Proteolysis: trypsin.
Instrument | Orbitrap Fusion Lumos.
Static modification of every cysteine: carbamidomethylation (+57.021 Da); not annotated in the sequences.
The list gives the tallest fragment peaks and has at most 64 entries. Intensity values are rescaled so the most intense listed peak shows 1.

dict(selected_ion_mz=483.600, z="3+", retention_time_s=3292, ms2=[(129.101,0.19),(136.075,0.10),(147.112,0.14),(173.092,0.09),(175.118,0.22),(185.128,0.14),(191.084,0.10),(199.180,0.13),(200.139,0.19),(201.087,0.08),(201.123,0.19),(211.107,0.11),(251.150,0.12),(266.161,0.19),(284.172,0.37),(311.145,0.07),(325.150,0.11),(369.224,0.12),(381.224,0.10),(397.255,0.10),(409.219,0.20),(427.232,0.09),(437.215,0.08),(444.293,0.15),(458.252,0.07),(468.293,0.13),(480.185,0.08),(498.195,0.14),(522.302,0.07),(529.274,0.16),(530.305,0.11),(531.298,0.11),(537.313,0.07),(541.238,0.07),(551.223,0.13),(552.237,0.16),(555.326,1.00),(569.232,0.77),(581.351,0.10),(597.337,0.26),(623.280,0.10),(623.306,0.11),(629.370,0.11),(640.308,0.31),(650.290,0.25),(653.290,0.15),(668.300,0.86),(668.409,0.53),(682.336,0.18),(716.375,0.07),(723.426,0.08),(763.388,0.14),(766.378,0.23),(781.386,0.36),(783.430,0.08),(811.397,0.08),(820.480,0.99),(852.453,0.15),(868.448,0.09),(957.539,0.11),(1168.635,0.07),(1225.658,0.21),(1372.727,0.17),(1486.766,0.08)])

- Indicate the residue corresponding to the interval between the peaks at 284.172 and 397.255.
  The observed gap, 113.083, agrees with the residue mass of leucine or isoleucine (L/I), 113.084.

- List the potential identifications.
  GSHSEAVLISALHK (confidence 99%)

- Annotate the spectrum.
  147.112 [y1] | 284.172 [y2] | 397.255 [y3] | 468.293 [y4] | 555.326 [y5] | 668.409 [y6] | 498.195 [b5] | 569.232 [b6] | 668.300 [b7] | 781.386 [b8] | 129.101 [y1-H2O] | 266.161 [y2-H2O] | 537.313 [y5-H2O] | 480.185 [b5-H2O] | 551.223 [b6-H2O] | 650.290 [b7-H2O] | 541.238 [a6] | 640.308 [a7] | 173.092 [int EA-CO] | 185.128 [int AL] | 201.087 [int EA] | 201.123 [int IS] | 251.150 [int LH] | 409.219 [int SALH]

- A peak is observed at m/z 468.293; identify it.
  At m/z 468.293: y4, corresponding to the last 4 residues (ALHK), charge 1+.